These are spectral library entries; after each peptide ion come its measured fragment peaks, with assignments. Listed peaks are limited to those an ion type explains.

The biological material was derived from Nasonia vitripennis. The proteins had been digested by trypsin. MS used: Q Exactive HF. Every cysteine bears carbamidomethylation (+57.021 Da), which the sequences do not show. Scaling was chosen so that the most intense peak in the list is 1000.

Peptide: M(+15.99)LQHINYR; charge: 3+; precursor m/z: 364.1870
84.045 = 111 immonium Q-NH3; 86.097 = 1000 immonium L/I; 87.056 = 29 immonium N; 101.071 = 29 immonium Q; 104.053 = 114 immonium M; 110.071 = 277 immonium H; 136.076 = 856 immonium Y; 175.119 = 478 y1; 197.128 = 32 b2-CH4SO; 233.130 = 91 a2
338.181 = 104 y2; 342.855 = 201 precursor-CH4SO 3+; 351.687 = 76 y5 2+; 389.193 = 37 b3; 407.205 = 129 y6-NH3 2+; 452.224 = 347 y3; 462.245 = 183 b4-CH4SO; 565.312 = 212 y4; 702.358 = 84 y5
Probability: 0.98